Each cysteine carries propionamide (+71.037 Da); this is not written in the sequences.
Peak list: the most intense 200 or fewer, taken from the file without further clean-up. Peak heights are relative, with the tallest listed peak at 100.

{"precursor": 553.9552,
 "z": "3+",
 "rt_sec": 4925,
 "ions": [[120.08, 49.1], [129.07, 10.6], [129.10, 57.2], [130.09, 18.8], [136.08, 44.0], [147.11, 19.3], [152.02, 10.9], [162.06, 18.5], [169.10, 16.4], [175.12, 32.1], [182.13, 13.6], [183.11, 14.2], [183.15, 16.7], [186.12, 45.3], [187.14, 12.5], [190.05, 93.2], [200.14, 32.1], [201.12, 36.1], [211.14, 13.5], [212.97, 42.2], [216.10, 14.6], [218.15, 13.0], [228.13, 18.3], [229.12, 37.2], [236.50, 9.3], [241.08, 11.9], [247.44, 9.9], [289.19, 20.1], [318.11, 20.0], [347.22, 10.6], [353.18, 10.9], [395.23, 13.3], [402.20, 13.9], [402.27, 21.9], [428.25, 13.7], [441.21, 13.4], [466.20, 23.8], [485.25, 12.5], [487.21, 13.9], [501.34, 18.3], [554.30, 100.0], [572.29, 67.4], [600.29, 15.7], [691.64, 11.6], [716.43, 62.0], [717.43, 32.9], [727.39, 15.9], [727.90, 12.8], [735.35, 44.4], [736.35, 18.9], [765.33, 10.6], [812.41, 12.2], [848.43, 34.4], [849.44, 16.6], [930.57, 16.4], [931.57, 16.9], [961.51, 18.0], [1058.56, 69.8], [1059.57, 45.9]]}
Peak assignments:
175.12 → y1
485.25 → y3
572.29 → y4
735.35 → y5
848.43 → y6
961.51 → y7
1058.56 → y8
190.05 → b1
318.11 → b2
727.39 → y12-17(2+)
162.06 → a1
120.08 → immonium F
136.08 → immonium Y
736.35 → y5 iso1
849.44 → y6 iso1
1059.57 → y8 iso1
Rank 1: (ac)-M(ox)QVGKPILYSYFR
Est. probability: 99%
Calculated monoisotopic mass: 1658.8490 Da | Share of listed intensity explained: 39% | Bonds covered: 9 of 12 | Protein match: maleylacetoacetate isomerase (GSTZ1, A0A3Q1MF01) | Protein positions: 1-13 | Taxon: Bos taurus | Residues whose order the peaks leave open: V3-K5, Y11-F12

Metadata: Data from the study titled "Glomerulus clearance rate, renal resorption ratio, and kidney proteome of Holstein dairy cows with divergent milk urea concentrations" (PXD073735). The analysed material came from Bos taurus. Sample conditions: strain: German Holstein; material: kidney cortex and medulla; medium: total mixed ration, 15% crude protein. Cleavage enzyme: trypsin. Tandem mass spectra were obtained on Q Exactive HF.